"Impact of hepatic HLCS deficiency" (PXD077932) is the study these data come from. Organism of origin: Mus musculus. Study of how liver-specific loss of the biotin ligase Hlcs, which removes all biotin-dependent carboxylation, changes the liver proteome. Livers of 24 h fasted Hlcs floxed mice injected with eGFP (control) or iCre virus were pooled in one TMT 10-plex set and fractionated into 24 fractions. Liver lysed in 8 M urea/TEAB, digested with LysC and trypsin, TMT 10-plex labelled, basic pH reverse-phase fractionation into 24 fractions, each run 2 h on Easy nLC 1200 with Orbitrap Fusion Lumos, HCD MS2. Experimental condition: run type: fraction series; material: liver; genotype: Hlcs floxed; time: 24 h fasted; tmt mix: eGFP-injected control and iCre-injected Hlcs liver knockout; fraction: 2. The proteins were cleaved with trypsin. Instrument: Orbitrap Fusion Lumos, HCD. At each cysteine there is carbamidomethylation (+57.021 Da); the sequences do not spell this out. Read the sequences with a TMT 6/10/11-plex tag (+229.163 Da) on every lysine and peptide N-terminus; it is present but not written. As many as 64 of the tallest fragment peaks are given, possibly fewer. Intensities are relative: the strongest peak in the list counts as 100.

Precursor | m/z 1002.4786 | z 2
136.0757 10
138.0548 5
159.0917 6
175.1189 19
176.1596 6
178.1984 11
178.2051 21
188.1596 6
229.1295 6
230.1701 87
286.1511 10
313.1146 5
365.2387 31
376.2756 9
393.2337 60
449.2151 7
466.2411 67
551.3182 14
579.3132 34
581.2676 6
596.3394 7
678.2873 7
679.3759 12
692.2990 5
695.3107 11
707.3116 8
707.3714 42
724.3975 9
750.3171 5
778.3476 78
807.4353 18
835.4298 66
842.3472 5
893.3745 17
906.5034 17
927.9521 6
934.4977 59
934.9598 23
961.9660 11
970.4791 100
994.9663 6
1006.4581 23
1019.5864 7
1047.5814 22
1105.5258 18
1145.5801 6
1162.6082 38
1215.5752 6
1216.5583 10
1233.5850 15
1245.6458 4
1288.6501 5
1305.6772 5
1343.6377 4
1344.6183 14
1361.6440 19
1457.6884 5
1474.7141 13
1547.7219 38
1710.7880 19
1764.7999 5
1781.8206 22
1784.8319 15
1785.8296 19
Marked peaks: y_1 175.1189, y_3 466.2411, y_4 581.2676, y_5 695.3107, y_6 842.3472, b_1 393.2337, b_2 579.3132, b_3 707.3714, b_4 835.4298, b_5 934.4977, b_6 1047.5814, b_7 1162.6082, y_2-NH3 286.1511, y_3-NH3 449.2151, y_5-NH3 678.2873, y_6-CH4SO 778.3476, y_7-CH4SO 893.3745, y_8-CH4SO 1006.4581, y_9-CH4SO 1105.5258, y_10-CH4SO 1233.5850, y_11-CH4SO 1361.6440, y_12-CH4SO 1547.7219, b_7-NH3 1145.5801, b_8-CH4SO 1245.6458, b_10-CH4SO 1474.7141, a_1 365.2387, a_2 551.3182, a_3 679.3759, a_4 807.4353, a_5 906.5034, a_6 1019.5864, p-CH4SO(2+) 970.4791, immonium Y 136.0757, immonium W 159.0917, cleaved tag 230.1701
ID: YWQQVIDM(ox)NDYQR
How sure: 99%
Runners-up: none close
PTMs: oxidation on M8
Molecular formula: C86[13C]4H131N22[15N]O27S
Calculated monoisotopic mass: 2002.9410 Da
Precursor mass error: +0.8 ppm
Explained intensity: 78%
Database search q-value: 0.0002
Protein's organism: Mus musculus
Neutral mass: 2002.943 Da
Order taken from the database: Y11-Q12